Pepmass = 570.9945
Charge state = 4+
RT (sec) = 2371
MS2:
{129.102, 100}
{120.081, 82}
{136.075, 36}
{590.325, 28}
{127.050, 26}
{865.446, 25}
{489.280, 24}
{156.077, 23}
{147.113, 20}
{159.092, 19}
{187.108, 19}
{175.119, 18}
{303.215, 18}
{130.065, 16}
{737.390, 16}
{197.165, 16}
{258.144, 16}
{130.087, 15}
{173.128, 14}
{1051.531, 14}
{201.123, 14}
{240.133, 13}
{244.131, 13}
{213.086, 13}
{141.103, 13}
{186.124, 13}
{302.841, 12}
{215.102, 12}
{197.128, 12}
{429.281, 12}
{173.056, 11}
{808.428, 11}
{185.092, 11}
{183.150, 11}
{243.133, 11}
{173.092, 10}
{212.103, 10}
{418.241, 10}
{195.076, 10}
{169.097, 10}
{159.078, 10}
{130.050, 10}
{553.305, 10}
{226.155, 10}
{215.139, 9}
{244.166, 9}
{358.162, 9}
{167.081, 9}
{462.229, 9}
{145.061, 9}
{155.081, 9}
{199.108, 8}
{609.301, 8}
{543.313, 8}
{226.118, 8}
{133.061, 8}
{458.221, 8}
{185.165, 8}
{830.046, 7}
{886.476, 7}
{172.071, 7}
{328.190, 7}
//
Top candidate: GDNGEM(ox)QDETHWGAFTADRK - confident, 98%
Modified residues: oxidation on M6
Theoretical neutral mass: 2279.9502 Da
Error: -0.6 ppm
Ion assignments:
- 147.113: y1
- 303.215: y2
- 418.241: y3
- 489.280: y4
- 590.325: y5
- 737.390: y6
- 808.428: y7
- 865.446: y8
- 1051.531: y9
- 173.056: b2
- 129.102: y1-H2O
- 130.087: y1-NH3
- 145.061: a2
- 120.081: immonium F
- 159.092: immonium W

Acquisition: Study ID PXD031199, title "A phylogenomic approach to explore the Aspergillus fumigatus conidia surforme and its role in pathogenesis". Sample conditions: material: conidial surface peptides (trypsin shaving); medium: potato dextrose agar. Proteolysis: trypsin. Measured on Q Exactive HF.